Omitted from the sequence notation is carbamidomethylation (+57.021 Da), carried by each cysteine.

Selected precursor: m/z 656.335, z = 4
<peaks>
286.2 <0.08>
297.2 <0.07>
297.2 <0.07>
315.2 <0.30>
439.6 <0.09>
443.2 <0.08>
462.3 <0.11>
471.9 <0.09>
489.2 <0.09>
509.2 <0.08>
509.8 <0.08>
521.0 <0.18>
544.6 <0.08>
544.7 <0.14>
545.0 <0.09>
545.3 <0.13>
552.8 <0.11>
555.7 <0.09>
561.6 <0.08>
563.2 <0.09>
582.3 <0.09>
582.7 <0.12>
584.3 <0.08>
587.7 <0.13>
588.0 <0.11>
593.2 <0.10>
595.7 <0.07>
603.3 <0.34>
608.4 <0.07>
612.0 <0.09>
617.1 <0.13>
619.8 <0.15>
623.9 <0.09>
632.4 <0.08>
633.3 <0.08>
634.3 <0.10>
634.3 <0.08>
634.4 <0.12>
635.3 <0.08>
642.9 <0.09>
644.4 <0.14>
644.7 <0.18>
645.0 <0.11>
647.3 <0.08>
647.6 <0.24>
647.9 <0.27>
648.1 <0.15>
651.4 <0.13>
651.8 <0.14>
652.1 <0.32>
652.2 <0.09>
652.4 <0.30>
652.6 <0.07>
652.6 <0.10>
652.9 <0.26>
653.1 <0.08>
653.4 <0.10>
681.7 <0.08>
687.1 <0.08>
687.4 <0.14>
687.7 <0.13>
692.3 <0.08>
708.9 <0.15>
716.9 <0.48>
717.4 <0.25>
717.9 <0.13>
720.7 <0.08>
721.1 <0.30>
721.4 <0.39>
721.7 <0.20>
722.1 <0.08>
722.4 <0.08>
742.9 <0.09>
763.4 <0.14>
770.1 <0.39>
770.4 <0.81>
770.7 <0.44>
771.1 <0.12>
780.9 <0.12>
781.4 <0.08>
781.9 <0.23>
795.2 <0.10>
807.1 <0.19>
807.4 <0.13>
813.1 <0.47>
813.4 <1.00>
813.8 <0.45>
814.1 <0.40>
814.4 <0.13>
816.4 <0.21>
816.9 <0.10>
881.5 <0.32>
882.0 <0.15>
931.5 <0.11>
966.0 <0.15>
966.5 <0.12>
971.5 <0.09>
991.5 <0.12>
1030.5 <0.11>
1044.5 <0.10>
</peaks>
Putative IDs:
  GKEFTEAVEAKQVAQQEAERARF, 0.99
PTMs: none | Calculated monoisotopic mass: 2621.3198 Da | Intensity explained: 32% | Bonds covered: 11 of 22 | Taxon: Homo sapiens | Precursor neutral mass: 2621.311 Da | Order not shown by the fragments: G1-K2, V8-E9, A14-F23
Matched peaks: 603.3 y10^2, 652.9 y11^2, 716.9 y12^2, 780.9 y13^2, 816.4 y14^2, 966.0 y17^2, 1030.5 y18^2, 721.4 y19^3, 770.4 y20^3, 813.4 y21^3, 315.2 b3, 462.3 b4, 563.2 b5, 692.3 b6, 763.4 b7, 991.5 b9, 595.7 b11^2, 297.2 b3-H2O, 1044.5 b10-H2O, 652.1 precursor-H2O^4

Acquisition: Derived from Homo sapiens. Recorded for this sample: material: neural retina; clinical group: healthy (no visual impairment). Peptides were generated by digestion with chymotrypsin. Instrument used: timsTOF Pro 2. Expect fragment mass errors of up to 0.5 m/z.